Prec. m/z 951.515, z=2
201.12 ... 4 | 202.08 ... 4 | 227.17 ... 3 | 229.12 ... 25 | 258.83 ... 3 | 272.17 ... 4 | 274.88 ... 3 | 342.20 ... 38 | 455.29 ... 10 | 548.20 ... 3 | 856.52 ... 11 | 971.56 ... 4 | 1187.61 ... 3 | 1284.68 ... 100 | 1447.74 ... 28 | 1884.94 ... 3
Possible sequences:
  DILLYPTDDVSSVVLPR (prob. 0.99)
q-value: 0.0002 | Observed mass: 1901.015 Da
Ions assigned: 201.12 a2+ | 227.17 internal IL | 229.12 b2+ | 272.17 y2+ | 342.20 b3+ | 455.29 b4+ | 856.52 y8+ | 971.56 y9+ | 1187.61 y11+ | 1284.68 y12+ | 1447.74 y13+

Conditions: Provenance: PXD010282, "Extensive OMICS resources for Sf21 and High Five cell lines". The study's record names Spodoptera frugiperda and Trichoplusia ni. Conditions of this sample: strain: High Five; material: cells; extract: tryptic peptides, high pH reversed-phase prefractionated; method: MaxQuant Andromeda peak list, HCD FTMS. Digestion of the proteins employed trypsin. Charge deconvolution was applied to those fragments whose charge was readable.